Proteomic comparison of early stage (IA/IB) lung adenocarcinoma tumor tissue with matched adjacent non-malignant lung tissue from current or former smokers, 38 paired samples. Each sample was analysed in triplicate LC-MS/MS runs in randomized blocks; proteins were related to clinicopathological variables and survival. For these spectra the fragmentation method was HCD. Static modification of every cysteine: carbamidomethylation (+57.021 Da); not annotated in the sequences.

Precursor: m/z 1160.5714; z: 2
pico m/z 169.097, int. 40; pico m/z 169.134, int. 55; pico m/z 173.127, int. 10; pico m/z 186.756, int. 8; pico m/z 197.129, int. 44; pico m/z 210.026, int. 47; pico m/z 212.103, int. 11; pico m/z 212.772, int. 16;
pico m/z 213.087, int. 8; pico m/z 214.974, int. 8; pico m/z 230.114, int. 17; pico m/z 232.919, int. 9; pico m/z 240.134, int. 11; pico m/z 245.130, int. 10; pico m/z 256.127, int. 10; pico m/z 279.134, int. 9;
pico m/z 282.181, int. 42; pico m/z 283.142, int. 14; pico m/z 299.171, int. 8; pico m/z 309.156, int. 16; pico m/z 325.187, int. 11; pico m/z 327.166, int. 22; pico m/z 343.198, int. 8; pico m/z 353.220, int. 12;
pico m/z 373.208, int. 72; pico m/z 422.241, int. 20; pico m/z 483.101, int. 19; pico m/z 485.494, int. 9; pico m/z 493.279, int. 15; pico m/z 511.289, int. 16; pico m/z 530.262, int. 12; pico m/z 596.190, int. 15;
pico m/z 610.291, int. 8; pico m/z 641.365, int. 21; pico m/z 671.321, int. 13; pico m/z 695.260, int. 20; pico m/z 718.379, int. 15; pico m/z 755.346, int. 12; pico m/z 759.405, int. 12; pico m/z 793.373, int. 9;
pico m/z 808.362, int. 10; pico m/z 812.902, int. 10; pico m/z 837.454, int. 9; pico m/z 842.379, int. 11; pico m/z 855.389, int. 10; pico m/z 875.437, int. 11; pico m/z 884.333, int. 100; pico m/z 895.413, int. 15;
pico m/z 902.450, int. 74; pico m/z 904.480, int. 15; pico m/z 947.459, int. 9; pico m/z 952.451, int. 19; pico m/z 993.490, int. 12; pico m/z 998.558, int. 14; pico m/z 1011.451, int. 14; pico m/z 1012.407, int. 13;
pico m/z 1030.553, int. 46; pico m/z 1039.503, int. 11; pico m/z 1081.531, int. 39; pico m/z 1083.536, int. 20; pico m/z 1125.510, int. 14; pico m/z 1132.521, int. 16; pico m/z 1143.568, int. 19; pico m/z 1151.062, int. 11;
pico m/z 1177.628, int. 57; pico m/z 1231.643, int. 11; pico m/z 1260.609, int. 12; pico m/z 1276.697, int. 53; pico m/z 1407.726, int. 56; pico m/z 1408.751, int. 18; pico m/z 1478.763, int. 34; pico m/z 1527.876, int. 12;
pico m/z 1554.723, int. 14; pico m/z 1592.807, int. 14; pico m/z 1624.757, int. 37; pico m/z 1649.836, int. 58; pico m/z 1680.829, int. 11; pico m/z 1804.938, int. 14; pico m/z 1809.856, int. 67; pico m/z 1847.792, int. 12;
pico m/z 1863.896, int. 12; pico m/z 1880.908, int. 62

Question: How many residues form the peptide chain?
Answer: Residues: 23.

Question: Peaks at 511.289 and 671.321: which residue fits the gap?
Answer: The step is 160.032; cysteine (C) with carbamidomethylation has residue mass 160.031 and matches it.

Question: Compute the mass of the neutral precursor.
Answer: 2319.128 Da, i.e. (m/z − 1.00728) × 2.

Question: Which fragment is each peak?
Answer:
y9 902.450
y4 373.208
y17 1809.856
y18 1880.908
y16 1649.836
y11 1177.628
y13 1407.726
internal PV-28 169.134
y12 1276.697
y10 1030.553
internal PV 197.129
internal PAL 282.181
internal AP 169.097
y21^2+ 1081.531
y14 1478.763
b4 327.166
b5-18 422.241
b4-18 309.156
b6 511.289
y7 718.379
b6-18 493.279
b10-18 895.413
y15 1592.807
b12-18 1125.510
b7 671.321
internal APAL 353.220
y18-17 1863.896
internal PSPFT 530.262
b9 842.379
internal APA 240.134
b3 256.127
internal PF 245.130
b16-17^2+ 793.373
a4 299.171

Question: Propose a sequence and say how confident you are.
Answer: SAPALACGNAMVFKPSPFTPVSA (firm, 99%)

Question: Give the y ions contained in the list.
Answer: y4, y7, y9, y10, y11, y12, y13, y14, y15, y16, y17, y18 and y21.

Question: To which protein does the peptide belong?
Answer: 4-trimethylaminobutyraldehyde dehydrogenase (ALDH9A1, P49189), residues 167 to 189.

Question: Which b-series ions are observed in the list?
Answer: b3, b4, b6, b7 and b9.